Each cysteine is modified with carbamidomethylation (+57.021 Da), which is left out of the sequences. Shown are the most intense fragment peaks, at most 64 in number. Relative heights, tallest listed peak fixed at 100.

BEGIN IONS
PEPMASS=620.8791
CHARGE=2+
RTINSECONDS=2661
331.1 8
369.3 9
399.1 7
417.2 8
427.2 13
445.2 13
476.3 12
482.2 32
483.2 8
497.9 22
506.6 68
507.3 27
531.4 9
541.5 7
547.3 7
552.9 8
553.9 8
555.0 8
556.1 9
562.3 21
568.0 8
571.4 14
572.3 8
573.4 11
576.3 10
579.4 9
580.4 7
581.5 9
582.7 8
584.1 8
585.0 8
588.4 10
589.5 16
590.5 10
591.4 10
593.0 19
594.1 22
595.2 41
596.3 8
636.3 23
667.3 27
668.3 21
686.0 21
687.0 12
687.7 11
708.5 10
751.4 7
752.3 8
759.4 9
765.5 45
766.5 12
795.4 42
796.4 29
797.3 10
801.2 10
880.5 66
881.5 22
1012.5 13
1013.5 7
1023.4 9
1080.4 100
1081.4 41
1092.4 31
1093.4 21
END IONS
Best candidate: VEK(+4)DGLILTSR(+6)
Estimated probability: 0.99
Runners-up: none
Formula: C47[13C]6H91[2H]4N15O18; Calculated mass: 1239.7432 Da; Bonds covered: 8 of 10; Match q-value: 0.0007; Observed mass: 1239.744 Da
Peak identities:
mz,ion
369.3,y3
482.2,y4
595.2,y5
708.5,y6
765.5,y7
880.5,y8
1012.5,y9
506.6,y9^2+
571.4,y10^2+
476.3,b4
759.4,b7
483.2,y4 13C
596.3,y5 13C
766.5,y7 13C
881.5,y8 13C
1013.5,y9 13C

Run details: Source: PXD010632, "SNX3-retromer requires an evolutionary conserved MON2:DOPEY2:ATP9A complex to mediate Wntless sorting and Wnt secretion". This one is from Homo sapiens. Experimental condition: strain: RPE-1; material: cell lysate; extract: GFP nanotrap immunoprecipitation; silac channels: GFP (light), GFP-SNX3 (medium), GFP-SNX12 (heavy). Protein digestion was performed with trypsin. Fragmentation by CID; spectra measured on LTQ Orbitrap Velos. Fragment masses are of low resolution, good to about 0.5 m/z.